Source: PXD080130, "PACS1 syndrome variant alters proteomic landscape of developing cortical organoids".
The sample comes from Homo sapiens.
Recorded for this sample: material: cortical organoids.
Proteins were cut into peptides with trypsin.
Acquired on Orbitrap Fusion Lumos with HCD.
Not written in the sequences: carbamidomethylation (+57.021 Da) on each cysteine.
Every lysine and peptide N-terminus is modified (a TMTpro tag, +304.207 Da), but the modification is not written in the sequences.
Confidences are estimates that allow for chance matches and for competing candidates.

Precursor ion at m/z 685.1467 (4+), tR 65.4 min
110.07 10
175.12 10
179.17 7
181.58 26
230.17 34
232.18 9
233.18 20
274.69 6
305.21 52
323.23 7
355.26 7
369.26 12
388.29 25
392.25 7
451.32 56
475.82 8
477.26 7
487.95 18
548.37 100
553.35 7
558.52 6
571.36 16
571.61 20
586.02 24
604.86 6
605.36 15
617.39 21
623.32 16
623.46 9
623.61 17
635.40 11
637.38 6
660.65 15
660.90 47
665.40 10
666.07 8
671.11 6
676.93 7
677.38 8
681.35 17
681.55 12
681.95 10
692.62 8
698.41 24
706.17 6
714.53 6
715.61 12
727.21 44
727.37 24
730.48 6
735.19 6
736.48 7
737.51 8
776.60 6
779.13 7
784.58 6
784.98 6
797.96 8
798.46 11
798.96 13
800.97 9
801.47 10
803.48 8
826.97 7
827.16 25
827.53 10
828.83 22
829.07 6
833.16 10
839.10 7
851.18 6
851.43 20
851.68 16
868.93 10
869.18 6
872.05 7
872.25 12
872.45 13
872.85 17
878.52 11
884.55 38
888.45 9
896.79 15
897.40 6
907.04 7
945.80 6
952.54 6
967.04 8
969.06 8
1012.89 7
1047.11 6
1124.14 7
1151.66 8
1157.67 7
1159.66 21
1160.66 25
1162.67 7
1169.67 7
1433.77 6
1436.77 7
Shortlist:
- KVNEEKDGPIS(ph)PK, probability 99%
Theoretical neutral mass: 2736.5569 Da
Mass error: +0.3 ppm
Intensity explained: 30%
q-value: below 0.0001
Precursor neutral mass: 2736.558 Da
Residues the ladder does not order: V2-N3, K6-D7, I10-S11
Ion assignments: y2(2+) (274.69), intact tag (305.21), b1(2+) (369.26), y1 (451.32), b3(2+) (475.82), y2 (548.37), b7(3+) (586.02), b5(2+) (604.86), internal KDG (605.36), y3-H3PO4 (617.39), b9(3+) (637.38), prec-H3PO4(4+) (660.65), internal EKD (677.38), y4-H3PO4 (730.48), b1 (737.51), y5-H3PO4 (827.53), b7(2+) (878.52), y6-H3PO4 (884.55), b8(2+) (907.04)